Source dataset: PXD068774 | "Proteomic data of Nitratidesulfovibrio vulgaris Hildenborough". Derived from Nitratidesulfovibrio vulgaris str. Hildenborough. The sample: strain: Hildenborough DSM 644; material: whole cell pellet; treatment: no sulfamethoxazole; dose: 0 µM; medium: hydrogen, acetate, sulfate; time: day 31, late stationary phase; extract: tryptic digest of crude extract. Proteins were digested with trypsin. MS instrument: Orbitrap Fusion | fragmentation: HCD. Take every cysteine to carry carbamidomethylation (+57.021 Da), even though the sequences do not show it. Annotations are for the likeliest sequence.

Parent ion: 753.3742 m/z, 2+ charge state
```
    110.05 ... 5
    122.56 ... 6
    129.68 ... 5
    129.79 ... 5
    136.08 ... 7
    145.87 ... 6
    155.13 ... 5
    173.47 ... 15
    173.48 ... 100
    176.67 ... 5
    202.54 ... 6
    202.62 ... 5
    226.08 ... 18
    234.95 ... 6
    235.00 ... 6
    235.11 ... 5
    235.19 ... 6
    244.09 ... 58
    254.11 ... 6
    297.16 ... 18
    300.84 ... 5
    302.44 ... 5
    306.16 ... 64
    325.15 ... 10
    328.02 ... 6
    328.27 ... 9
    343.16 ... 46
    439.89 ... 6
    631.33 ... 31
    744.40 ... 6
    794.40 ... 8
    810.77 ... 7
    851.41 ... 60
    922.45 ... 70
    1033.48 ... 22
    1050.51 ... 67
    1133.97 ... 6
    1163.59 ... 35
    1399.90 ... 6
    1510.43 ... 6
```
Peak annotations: 306.16: y2, 631.33: y5, 794.40: y6, 851.41: y7, 922.45: y8, 1050.51: y9, 1163.59: y10, 244.09: b2, 343.16: b3, 1033.48: y9-NH3, 226.08: b2-H2O, 325.15: b3-H2O, 136.08: imm(Y)
Top candidate: ENVIQAGYPLDMR (almost certain)
Modified residues: none
Molecular formula: C65H104N18O21S
Error: -0.4 ppm
Matched intensity: 64%
Source protein: sulfate adenylyltransferase (sat, Q72CI8)
Location: 267-279
Protein's organism: Nitratidesulfovibrio vulgaris